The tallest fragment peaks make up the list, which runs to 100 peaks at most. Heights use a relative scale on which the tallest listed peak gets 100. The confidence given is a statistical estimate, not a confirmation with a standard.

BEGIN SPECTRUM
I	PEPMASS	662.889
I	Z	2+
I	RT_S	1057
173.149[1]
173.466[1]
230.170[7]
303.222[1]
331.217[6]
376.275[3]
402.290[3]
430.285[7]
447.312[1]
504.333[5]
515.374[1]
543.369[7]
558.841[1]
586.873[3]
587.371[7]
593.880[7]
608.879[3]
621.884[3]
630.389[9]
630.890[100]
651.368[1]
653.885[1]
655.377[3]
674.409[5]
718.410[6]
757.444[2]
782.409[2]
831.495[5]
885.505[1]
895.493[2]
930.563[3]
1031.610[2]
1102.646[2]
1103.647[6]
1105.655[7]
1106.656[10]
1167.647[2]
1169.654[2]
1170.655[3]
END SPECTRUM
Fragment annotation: 630.890 (p-CH4SO++) | 230.170 (whole tag) | 543.369 (b(3)) | 587.371 (y(4)-CH4SO) | 430.285 (b(2)) | 718.410 (y(5)-CH4SO) | 331.217 (b(1)) | 831.495 (y(6)-CH4SO) | 674.409 (b(4)) | 504.333 (y(3)) | 930.563 (y(7)-CH4SO) | 376.275 (y(1)) | 402.290 (a(2)) | 757.444 (b(5)-CH4SO) | 782.409 (y(5)) | 895.493 (y(6)) | 515.374 (a(3)) | 303.222 (a(1)) | 653.885 (p-H2O++) | 651.368 (y(4)) | 885.505 (b(7)-CH4SO) | 447.312 (y(2))
Proposed sequence: (tmt)-TVLMM(ox)GAK(tmt) 99%
Elemental formula: C52[13C]8H107N11[15N]2O15S2 | Calculated mass: 1323.7660 Da | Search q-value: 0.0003 | Protein: Elongation factor 2 (CTHT_0033570, G0S5T7) | Species: Chaetomium thermophilum | Neutral mass: 1323.763 Da | Order taken from the database: none

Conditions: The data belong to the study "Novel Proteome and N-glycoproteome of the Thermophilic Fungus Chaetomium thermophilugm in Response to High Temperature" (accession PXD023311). Taxonomy: Thermochaetoides thermophila. Sample details: strain: CGMCC 3.17990; material: mycelium; medium: CCM medium; time: 3 days growth; temperature: 30, 50 and 55 °C mixed in one TMT set; fraction: 7. The protease here was trypsin. Instrument used: Q Exactive Plus. Fragmentation used: HCD.